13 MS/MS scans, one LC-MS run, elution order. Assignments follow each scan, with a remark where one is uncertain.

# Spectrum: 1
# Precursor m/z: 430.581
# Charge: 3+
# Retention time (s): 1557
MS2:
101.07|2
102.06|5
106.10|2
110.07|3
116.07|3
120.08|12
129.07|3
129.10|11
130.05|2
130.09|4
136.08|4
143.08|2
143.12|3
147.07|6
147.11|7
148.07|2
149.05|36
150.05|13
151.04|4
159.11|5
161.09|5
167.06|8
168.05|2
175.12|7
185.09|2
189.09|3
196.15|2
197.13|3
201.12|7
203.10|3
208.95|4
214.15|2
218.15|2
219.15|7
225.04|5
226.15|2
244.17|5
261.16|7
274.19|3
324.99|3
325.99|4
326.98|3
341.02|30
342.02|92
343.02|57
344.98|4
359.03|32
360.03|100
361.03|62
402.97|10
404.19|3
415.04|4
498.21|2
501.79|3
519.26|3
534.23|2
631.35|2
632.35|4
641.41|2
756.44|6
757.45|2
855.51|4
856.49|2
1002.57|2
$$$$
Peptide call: TSVFVN[+0.9840]RPLQK
Conf.: 0.85
Other candidates: something else - 0.15
Chemical formula: C58H96N16O17; Calculated monoisotopic mass: 1288.7139 Da; Residues the ladder does not order: T1-S2, R7-Q10
Fragment ions:
101.07	imm Q
120.08	imm F
129.10	y1-H2O
130.09	y1-NH3
147.11	y1
161.09	a2
189.09	b2
501.79	y8++
641.41	y5
756.44	y6
855.51	y7
1002.57	y8

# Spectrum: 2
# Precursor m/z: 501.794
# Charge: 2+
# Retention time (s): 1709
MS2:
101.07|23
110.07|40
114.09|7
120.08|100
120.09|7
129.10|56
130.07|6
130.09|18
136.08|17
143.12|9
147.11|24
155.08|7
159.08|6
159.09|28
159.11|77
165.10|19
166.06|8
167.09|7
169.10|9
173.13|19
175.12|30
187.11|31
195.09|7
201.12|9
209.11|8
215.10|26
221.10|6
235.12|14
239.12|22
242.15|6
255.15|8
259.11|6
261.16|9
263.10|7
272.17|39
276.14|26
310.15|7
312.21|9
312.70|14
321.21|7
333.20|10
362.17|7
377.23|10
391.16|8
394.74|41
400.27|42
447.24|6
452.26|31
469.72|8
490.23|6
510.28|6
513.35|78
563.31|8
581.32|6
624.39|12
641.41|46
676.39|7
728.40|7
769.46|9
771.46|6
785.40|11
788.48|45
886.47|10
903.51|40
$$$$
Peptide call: VDFQIKPR
Conf.: 0.99
Other candidates: none found
Chemical formula: C46H75N13O12; Calculated monoisotopic mass: 1001.5658 Da; Cleavage: one end was not made by the enzyme; Residues the ladder does not order: none
Fragment ions:
101.07	imm Q
120.08	imm F
175.12	y1
187.11	a2
215.10	b2
242.15	int. QI
255.15	y2-NH3
263.10	int. DF
272.17	y2
276.14	int. FQ
312.70	y5-NH3++
321.21	y5++
362.17	b3
391.16	int. DFQ
394.74	y6++
400.27	y3
452.26	y7++
490.23	b4
513.35	y4
624.39	y5-NH3
641.41	y5
771.46	y6-NH3
788.48	y6
886.47	y7-NH3
903.51	y7

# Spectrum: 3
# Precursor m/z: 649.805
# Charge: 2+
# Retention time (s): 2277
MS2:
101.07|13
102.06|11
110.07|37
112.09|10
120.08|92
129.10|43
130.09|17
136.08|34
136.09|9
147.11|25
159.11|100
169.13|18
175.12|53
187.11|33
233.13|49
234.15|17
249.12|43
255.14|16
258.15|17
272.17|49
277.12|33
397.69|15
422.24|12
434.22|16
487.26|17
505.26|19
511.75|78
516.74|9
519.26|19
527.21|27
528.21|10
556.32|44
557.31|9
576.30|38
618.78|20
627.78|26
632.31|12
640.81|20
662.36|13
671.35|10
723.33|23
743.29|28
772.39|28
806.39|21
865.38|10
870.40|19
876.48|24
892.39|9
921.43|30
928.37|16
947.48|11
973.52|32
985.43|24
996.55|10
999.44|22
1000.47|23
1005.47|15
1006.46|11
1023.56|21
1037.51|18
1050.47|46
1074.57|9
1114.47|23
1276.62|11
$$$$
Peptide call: FEIDTDANVPR plus a sodium ion in place of a proton (+21.982 Da), site not determined
Conf.: 0.90
Other candidates: none found
Fragment ions:
102.06	imm E
112.09	imm R-NH3
120.08	imm F
175.12	y1
249.12	a2
255.14	y2-NH3
272.17	y2
277.12	b2
511.75	y9++
527.21	b4
556.32	y5
671.35	y6
743.29	b6
772.39	y7
892.39	y8-NH3
928.37	b8
1005.47	y9-NH3

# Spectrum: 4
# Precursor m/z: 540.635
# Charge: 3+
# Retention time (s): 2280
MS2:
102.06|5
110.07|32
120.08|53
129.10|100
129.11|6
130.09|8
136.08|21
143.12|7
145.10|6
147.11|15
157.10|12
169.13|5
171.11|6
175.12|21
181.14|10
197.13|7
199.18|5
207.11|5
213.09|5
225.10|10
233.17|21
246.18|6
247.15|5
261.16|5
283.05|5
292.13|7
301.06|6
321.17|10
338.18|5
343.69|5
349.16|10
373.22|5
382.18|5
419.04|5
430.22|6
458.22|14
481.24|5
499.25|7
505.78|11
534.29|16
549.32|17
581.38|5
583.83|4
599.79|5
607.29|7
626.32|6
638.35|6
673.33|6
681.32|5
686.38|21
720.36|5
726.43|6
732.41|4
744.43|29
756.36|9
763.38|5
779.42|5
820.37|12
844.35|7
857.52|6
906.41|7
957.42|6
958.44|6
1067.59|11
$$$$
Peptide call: GGPNKVGPNLHGIFGR
Conf.: 0.90
Other candidates: none found
Chemical formula: C72H114N24O19; Calculated monoisotopic mass: 1618.8692 Da; Cleavage: one end was not made by the enzyme; Residues the ladder does not order: G1-K5, P8-L10, G12-G15
Fragment ions:
110.07	imm H
120.08	imm F
129.11	imm R
175.12	y1
343.69	y6++
505.78	y9++
534.29	y10++
549.32	y5
583.83	y11++
686.38	y6

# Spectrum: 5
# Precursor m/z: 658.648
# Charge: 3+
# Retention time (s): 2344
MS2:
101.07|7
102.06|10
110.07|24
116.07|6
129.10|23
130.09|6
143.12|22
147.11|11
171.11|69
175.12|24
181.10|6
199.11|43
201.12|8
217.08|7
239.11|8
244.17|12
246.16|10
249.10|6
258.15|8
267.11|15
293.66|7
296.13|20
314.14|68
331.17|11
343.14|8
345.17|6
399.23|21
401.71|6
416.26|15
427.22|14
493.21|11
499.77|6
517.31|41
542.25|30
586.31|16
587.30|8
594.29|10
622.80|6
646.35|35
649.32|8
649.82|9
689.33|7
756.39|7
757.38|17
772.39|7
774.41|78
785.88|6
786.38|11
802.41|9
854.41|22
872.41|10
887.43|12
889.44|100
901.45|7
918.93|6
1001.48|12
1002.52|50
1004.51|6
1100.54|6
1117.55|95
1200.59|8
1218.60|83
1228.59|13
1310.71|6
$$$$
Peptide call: unidentified

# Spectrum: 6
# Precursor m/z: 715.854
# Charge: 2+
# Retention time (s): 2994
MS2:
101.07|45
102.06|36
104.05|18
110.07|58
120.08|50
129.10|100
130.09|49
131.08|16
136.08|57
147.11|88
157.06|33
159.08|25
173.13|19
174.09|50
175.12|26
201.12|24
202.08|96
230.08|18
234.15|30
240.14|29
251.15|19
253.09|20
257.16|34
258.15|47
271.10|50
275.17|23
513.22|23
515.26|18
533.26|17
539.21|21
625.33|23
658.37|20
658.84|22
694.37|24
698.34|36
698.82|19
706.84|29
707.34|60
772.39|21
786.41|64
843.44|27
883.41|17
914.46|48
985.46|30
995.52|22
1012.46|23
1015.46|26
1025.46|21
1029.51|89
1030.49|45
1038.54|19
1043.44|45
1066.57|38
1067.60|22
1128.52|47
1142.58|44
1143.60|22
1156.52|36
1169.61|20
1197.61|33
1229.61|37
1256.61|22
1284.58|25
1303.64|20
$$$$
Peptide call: no confident match

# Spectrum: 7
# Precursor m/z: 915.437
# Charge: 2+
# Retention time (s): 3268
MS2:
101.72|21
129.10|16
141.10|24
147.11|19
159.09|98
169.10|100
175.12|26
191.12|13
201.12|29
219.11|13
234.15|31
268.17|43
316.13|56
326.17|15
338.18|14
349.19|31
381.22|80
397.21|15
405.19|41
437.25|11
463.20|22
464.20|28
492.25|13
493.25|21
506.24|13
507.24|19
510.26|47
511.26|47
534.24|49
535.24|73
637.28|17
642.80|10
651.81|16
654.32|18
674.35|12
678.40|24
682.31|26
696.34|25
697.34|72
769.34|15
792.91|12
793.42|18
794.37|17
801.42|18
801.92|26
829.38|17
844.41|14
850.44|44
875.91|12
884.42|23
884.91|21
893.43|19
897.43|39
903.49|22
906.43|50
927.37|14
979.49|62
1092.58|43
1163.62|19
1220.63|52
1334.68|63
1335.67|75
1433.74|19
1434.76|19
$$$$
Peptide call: no peptide assigned

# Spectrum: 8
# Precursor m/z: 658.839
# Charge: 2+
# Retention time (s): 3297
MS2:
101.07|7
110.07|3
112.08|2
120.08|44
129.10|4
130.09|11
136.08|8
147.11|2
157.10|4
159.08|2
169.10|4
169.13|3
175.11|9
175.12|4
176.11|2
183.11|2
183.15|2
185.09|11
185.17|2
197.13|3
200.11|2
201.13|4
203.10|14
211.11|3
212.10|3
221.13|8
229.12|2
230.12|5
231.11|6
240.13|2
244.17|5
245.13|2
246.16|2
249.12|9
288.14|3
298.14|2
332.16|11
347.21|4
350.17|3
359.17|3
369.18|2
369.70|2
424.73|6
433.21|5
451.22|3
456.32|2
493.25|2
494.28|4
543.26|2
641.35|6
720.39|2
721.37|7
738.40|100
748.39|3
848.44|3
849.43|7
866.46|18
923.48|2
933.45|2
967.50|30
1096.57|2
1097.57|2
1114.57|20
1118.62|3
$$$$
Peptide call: TTFTQPFFTAR
Conf.: 0.99
Other candidates: none found
Chemical formula: C62H89N15O17; Calculated monoisotopic mass: 1315.6561 Da; Cleavage: one end was not made by the enzyme; Residues the ladder does not order: none
Fragment ions:
101.07	imm Q
120.08	imm F
175.11	a2
175.12	y1
185.09	b2-H2O
203.10	b2
212.10	int. TQ-H2O
221.13	int. TF-CO
230.12	int. TQ
231.11	int. TF-H2O
245.13	int. PF
246.16	y2
249.12	int. TF
332.16	b3-H2O
347.21	y3
350.17	b3
369.70	y6++
424.73	y7-H2O++
433.21	b4-H2O
451.22	b4
493.25	int. PFFT
494.28	y4
641.35	y5
720.39	y6-H2O
721.37	y6-NH3
738.40	y6
848.44	y7-H2O
849.43	y7-NH3
866.46	y7
967.50	y8
1096.57	y9-H2O
1097.57	y9-H2O 13C
1114.57	y9

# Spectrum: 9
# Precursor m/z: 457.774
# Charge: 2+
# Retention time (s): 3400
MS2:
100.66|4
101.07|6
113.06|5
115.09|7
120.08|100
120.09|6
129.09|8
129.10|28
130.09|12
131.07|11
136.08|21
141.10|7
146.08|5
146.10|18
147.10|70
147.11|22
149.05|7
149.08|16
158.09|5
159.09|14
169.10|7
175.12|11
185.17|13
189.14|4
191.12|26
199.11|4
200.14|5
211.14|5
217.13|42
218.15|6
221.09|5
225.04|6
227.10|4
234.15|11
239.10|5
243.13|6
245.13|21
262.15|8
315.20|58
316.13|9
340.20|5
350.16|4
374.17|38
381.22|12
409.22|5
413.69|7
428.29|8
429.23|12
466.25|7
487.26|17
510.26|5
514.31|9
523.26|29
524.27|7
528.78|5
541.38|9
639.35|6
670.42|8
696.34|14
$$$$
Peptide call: [+26.0157]-FAEIIPAK
Conf.: 0.90
Other candidates: none found
Calculated monoisotopic mass: 913.5273 Da; Residues the ladder does not order: F1-A2
Fragment ions:
120.08	imm F
129.10	y1-H2O
130.09	y1-NH3
141.10	int. PA-CO
146.10	a1
147.11	y1
169.10	int. PA
200.14	y2-H2O
211.14	int. IP
217.13	a2
218.15	y2
243.13	int. EI
245.13	b2
315.20	y3
374.17	b3
428.29	y4
487.26	b4
541.38	y5
670.42	y6

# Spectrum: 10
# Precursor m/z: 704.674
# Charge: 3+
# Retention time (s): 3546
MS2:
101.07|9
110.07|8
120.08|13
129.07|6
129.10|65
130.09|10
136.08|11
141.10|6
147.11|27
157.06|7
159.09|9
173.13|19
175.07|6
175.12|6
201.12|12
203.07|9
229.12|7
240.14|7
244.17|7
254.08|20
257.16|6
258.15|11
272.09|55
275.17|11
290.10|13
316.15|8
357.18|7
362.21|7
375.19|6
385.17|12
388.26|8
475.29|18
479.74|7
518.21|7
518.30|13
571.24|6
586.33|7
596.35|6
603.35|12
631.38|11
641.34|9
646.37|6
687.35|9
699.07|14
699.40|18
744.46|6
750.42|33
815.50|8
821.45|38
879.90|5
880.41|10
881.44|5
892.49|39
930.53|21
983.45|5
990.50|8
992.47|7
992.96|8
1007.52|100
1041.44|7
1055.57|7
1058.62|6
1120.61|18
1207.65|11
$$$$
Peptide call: unidentified

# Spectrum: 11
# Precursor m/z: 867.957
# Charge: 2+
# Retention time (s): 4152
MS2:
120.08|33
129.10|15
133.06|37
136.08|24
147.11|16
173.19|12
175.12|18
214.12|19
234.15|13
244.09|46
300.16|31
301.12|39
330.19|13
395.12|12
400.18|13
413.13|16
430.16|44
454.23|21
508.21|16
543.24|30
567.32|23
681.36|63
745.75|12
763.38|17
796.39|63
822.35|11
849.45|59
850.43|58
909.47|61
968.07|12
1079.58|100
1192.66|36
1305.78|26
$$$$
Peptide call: DQGELIGILN[+0.9840]NLGYSK
Conf.: 0.90
Other candidates: DQGELIGILNN[+0.9840]LGYSK - 0.05
Too few site-determining ions to place the modification firmly.
Chemical formula: C76H123N19O27; Calculated monoisotopic mass: 1733.8836 Da; Residues the ladder does not order: D1-Q2, G7-I8, G13-Y14
Fragment ions, taking the likeliest candidate:
129.10	y1-H2O
136.08	imm Y
147.11	y1
234.15	y2
244.09	b2
300.16	int. GEL
301.12	b3
413.13	b4-NH3
430.16	b4
454.23	y4
543.24	b5
567.32	y5
681.36	y6
796.39	y7
909.47	y8
1079.58	y10
1192.66	y11

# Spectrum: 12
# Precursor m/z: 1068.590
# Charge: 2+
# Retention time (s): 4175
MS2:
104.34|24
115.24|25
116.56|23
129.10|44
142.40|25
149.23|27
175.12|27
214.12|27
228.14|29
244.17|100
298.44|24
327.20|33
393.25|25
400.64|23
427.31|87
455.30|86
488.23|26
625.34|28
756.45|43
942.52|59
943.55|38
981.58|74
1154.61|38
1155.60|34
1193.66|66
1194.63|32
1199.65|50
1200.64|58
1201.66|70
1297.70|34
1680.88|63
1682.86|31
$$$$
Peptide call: KLNVPGFWPDPATLNQIPK at M+1
Conf.: 0.90
Other candidates: none found
Chemical formula: C101H155N25O26; Calculated monoisotopic mass: 2134.1575 Da; Residues the ladder does not order: K1-V4, P5-F7, P9-D10, P11-I17, P18-K19
Fragment ions:
129.10	y1-H2O
244.17	y2
427.31	a4
455.30	b4
488.23	int. PGFW
625.34	int. PATLNQ
756.45	b7
942.52	b8
981.58	y9
1154.61	b10
1193.66	y11
1680.88	y15

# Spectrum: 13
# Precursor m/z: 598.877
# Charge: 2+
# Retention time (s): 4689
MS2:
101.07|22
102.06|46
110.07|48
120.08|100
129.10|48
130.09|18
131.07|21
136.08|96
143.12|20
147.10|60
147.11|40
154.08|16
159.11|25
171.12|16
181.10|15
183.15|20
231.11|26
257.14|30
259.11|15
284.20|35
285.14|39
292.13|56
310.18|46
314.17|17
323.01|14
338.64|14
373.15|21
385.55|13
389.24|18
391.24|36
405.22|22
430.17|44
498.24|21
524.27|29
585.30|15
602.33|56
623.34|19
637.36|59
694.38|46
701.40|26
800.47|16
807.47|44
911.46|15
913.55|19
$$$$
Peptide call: LGLLVVPNPFK
Conf.: 0.99
Other candidates: none found
Chemical formula: C59H97N13O13; Calculated monoisotopic mass: 1195.7329 Da; Cleavage: one end was not made by the enzyme; Residues the ladder does not order: L1-G2, P7-N8, P9-F10
Fragment ions:
120.08	imm F
129.10	y1-H2O
130.09	y1-NH3
143.12	a2
147.11	y1
171.12	b2
284.20	b3
391.24	y3
585.30	y5-NH3
602.33	y5
701.40	y6
800.47	y7
913.55	y8

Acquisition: Sample: Saccharomyces cerevisiae. Recorded for this sample: material: mitochondria; genotype: fmp40 deletion; method: Orbitrap Exploris 480, DDA positive mode. Protease used: trypsin. Tandem mass spectra were obtained by HCD.